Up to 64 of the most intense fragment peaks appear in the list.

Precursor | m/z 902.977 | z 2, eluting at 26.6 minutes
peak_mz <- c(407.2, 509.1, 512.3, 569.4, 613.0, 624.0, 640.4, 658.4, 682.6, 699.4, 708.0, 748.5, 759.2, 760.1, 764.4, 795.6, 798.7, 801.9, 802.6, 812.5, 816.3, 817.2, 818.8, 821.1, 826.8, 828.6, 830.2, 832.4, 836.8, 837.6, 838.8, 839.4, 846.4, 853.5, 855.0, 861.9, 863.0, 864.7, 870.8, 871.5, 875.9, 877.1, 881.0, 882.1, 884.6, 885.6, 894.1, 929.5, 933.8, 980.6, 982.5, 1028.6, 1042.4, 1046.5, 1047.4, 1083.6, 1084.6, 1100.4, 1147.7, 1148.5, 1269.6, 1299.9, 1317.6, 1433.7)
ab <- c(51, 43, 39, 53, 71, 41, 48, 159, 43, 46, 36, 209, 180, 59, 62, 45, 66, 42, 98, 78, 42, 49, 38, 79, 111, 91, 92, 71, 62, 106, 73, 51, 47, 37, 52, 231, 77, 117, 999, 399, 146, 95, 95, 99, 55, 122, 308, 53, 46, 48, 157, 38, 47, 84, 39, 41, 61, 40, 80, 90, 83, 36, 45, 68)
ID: KPM(ox)YNILGITPHNYK
ID confidence: very strong, 99%
Theoretical neutral mass: 1803.9342 Da
Protein's organism: Eubacterium limosum
Precursor neutral mass: 1803.939 Da
Residues the ladder does not order: K1-Y4, N5-I6, G8-I9, P11-N13, Y14-K15
Interpreted peaks: 658.4 y5, 759.2 y6 +T, 929.5 y8 +GI, 1042.4 y9 +L, 1269.6 y11 +NI, 1046.5 b9, 748.5 b13²⁺, 407.2 y3-NH3, 1028.6 b9-H2O, 894.1 precursor-H2O²⁺, 760.1 y6 M+1, 1047.4 b9 M+1

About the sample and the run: Sample source (organism): Eubacterium limosum. Recorded for this sample: strain: ATCC 8486; genome: CP019962.1; material: cells; treatment: gamma-butyrobetaine as growth substrate; dose: 50 mM; medium: defined anaerobic low salt medium. Cleavage enzyme: trypsin. For these measurements the instrument was Orbitrap Fusion. MS2 resolution: low (0.5 m/z tolerance).